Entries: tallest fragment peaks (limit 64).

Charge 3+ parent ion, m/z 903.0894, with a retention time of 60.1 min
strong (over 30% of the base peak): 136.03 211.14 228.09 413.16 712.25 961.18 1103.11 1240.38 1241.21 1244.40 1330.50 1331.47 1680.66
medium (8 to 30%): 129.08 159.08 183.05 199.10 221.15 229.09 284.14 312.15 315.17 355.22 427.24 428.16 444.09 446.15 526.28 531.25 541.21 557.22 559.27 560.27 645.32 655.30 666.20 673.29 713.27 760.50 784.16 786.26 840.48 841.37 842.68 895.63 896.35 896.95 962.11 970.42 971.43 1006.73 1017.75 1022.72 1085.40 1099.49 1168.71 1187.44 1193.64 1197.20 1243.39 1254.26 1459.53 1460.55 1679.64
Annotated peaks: 228.09 b2; 1240.38 y23++; 211.14 b2-NH3; 413.16 y3; 961.18 y17++; 1331.47 y12 M+1; 1330.50 y12; 1103.11 y20++; 712.25 y6; 136.03 immonium Y; 1017.75 y18++ or b20-H2O++; 1460.55 y13 M+1; 560.27 b6; 1459.53 y13; 1085.40 b11; 673.29 b7; 841.37 y7; 1168.71 y21++; 1679.64 y15; 526.28 y4; 129.08 y1-H2O; 970.42 y8; 840.48 y15++; 655.30 y5; 315.17 b3; 786.26 b8; 444.09 y12+++; 1243.39 y11; 666.20 y12++; 1197.20 y22++; 1099.49 y9; 645.32 a7
Putative peptide: VQSGMGLILQ[Deamidated]GYESGSEEEGEIHEK - uncertain; alternatively VQSGMGLILQGYESGSEEEGEIHEK selected as M+1 - outside chance
The extra dalton could be deamidation or an isotope peak.
Precursor neutral mass: 2706.246 Da

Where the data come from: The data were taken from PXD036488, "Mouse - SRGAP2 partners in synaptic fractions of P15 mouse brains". Organism(s): Mus musculus. Experimental condition: strain: Swiss; material: brain synaptic membrane fraction; time: postnatal day 15; extract: co-immunoprecipitation, on-bead tryptic digest. Proteins were proteolysed with trypsin. Setup: Orbitrap Fusion, HCD. Fragment masses are of low resolution, good to about 0.5 m/z.